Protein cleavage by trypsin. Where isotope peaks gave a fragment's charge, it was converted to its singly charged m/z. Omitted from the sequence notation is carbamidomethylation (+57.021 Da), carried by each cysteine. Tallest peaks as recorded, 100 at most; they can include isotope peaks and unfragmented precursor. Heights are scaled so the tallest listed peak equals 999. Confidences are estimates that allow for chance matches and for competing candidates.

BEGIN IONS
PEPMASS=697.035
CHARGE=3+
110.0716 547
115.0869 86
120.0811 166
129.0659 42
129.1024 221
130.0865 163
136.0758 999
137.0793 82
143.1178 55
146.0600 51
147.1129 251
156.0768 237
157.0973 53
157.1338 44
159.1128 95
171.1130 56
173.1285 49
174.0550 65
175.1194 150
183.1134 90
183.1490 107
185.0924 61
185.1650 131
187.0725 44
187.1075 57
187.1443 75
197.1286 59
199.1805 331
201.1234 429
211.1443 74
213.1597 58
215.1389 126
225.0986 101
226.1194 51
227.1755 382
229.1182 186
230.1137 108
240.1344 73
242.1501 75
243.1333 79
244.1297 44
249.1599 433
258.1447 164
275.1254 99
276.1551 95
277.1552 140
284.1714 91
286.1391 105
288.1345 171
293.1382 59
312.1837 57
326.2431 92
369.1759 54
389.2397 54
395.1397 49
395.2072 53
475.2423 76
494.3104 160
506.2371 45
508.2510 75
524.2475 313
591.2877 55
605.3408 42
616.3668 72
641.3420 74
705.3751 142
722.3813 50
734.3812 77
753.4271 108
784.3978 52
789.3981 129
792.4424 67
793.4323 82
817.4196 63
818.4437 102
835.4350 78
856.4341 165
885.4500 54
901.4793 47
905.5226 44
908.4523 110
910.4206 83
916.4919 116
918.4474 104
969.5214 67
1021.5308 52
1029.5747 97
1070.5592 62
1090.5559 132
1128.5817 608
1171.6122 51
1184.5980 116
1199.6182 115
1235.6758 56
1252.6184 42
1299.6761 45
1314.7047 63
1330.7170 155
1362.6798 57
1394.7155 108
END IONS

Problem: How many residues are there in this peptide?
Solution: Residue count: 17.

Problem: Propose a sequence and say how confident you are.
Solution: LLVIQCYAPLENSIYHR (99%)

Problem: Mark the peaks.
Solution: 110.07 (imm(H)); 136.08 (imm(Y)); 137.08 (imm(Y) M+1); 175.12 (y(1)); 199.18 (a(2)); 227.18 (b(2)); 326.24 (b(3)); 395.14 (internal CYA); 395.21 (y(6)(2+)); 475.24 (y(3)); 789.40 (y(6)); 918.45 (y(7)); 1128.58 (y(9)); 1199.62 (y(10)); 1362.68 (y(11))